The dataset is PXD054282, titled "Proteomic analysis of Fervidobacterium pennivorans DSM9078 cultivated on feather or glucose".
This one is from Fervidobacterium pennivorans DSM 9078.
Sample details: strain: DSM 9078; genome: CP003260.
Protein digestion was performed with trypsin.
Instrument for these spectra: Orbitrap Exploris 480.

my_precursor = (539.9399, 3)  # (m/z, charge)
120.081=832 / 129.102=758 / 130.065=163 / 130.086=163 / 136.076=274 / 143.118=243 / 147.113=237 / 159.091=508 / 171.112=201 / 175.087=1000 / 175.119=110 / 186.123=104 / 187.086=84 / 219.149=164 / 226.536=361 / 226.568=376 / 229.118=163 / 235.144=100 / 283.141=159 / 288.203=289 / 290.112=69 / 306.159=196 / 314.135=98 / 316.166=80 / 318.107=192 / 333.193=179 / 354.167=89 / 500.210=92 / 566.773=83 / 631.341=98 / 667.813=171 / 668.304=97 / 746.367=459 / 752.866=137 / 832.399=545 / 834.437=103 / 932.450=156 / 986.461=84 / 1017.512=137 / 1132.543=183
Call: IGLW[+15.9949]DGKPDTWWK (possible); or LGLW[+15.9949]DGKPDTWWK (possible)
The I/L forms fit the peaks equally well.
Neutral mass: 1616.798 Da
Fragment ions (best match):
120.081=832 <unassigned> / 129.102=758 <y(1)-H2O> / 130.065=163 <unassigned> / 130.086=163 <y(1)-NH3> / 136.076=274 <unassigned> / 143.118=243 <a(2)> / 147.113=237 <y(1)> / 159.091=508 <W immonium> / 171.112=201 <b(2)> / 175.087=1000 <unassigned> / 175.119=110 <unassigned> / 186.123=104 <unassigned> / 187.086=84 <unassigned> / 219.149=164 <unassigned> / 226.536=361 <unassigned> / 226.568=376 <unassigned> / 229.118=163 <unassigned> / 235.144=100 <unassigned> / 283.141=159 <unassigned> / 288.203=289 <unassigned> / 290.112=69 <unassigned> / 306.159=196 <unassigned> / 314.135=98 <internal PDT> / 316.166=80 <y(2)-NH3> / 318.107=192 <unassigned> / 333.193=179 <y(2)> / 354.167=89 <unassigned> / 500.210=92 <unassigned> / 566.773=83 <y(9)++> / 631.341=98 <unassigned> / 667.813=171 <y(10)++> / 668.304=97 <unassigned> / 746.367=459 <unassigned> / 752.866=137 <y(12)++> / 832.399=545 <y(6)> / 834.437=103 <unassigned> / 932.450=156 <unassigned> / 986.461=84 <unassigned> / 1017.512=137 <y(8)> / 1132.543=183 <y(9)>